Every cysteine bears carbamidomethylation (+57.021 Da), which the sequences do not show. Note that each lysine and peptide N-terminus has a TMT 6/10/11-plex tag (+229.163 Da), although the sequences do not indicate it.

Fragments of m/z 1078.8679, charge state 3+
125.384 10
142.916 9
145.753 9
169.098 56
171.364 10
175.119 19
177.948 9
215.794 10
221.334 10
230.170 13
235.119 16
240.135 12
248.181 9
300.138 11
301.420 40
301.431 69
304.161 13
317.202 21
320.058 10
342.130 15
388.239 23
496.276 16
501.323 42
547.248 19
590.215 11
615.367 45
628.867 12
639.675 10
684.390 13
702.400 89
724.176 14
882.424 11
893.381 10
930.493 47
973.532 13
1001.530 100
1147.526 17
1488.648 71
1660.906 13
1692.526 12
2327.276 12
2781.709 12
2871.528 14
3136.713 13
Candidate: SAINSPMAPALVDIHPEDTQLEENEER [90%]
Modifications: only the fixed ones; Elemental formula: C134[13C]4H221N36[15N]O50S; Monoisotopic mass: 3233.5713 Da; Explained intensity: 66%; Bond coverage: 12 of 26; Protein: Beta-parvin (Parvb, Q9ES46); Protein positions: 48-74; Species: Mus musculus; Precursor neutral mass: 3233.582 Da
Identified fragments:
b(8)+	1001.530
b(5)+	702.400
y(12)+	1488.648
internal AP	169.098
b(7)+	930.493
b(4)+	615.367
b(3)+	501.323
b(2)+	388.239
b(1)+	317.202
y(4)+	547.248
y(1)+	175.119
y(9)+	1147.526
internal HP	235.119
internal PALVD	496.276
internal PED	342.130
a(8)+	973.532
y(2)+	304.161
whole tag	230.170
b(5)-H2O+	684.390
internal APA	240.135
internal PMA	300.138

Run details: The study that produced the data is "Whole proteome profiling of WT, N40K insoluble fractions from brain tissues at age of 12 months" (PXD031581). Species sampled: Mus musculus. Insoluble proteome of hippocampus from 12-month-old wild-type and N40K transgenic mice (splicing-related Alzheimer's disease model) was profiled to find protein changes in insoluble fractions. Samples were TMT-multiplexed and fractionated by basic pH reverse-phase chromatography before LC-MS/MS. The sample: run type: fraction series; material: hippocampus; time: 12 months of age; extract: RIPA-insoluble fraction (8 M urea, 2% SDS); tmt mix: wild type and N40K transgenic; fraction: 34. Proteins were proteolysed with trypsin. Fragmentation by HCD; spectra measured on Q Exactive HF.